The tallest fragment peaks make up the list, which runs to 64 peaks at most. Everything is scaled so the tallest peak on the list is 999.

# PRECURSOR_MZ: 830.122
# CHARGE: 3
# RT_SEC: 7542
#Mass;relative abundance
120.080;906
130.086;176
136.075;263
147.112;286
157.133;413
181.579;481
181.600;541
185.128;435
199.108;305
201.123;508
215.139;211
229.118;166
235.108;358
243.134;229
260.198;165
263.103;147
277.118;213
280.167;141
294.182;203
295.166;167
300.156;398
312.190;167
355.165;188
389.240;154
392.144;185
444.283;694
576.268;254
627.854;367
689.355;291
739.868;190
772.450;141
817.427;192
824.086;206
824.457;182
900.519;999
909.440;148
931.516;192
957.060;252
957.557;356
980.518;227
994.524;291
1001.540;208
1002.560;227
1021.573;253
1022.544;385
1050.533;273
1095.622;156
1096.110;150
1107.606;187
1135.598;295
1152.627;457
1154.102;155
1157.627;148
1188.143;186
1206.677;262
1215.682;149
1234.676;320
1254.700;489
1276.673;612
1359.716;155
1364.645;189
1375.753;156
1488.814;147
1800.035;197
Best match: not identified

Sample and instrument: Organism: Homo sapiens. Experimental condition: material: sural nerve tissue, fresh frozen; extract: RIPA buffer then 8 M urea, Bullet Blender; dose: 4700 µg tissue. Protease used: trypsin. Spectra were acquired by HCD fragmentation; the instrument was Orbitrap Eclipse.